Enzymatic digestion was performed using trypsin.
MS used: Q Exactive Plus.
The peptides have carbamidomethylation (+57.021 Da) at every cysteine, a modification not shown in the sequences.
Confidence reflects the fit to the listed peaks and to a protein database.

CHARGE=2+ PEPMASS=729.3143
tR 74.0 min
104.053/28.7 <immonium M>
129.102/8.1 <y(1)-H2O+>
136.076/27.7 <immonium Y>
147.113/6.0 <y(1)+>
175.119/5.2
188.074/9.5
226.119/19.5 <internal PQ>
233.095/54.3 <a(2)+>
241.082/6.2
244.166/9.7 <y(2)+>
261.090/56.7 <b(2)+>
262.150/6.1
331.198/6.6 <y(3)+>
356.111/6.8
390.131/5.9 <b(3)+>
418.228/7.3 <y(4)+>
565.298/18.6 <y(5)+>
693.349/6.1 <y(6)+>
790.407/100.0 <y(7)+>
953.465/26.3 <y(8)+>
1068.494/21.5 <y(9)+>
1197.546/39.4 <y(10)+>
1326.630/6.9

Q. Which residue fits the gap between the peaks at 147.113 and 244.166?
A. The distance between the peaks is 97.053, which fits the residue mass of proline (P), 97.053.

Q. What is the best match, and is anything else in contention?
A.
1) MEEDYPQFSSPK: secure, 99%

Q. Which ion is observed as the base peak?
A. Assignment for m/z 790.407: y(7)+, i.e. the last 7 residues (PQFSSPK), charge 1+.

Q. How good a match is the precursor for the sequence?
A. The calculated m/z comes out at 729.3163, for an error of -2.7 ppm.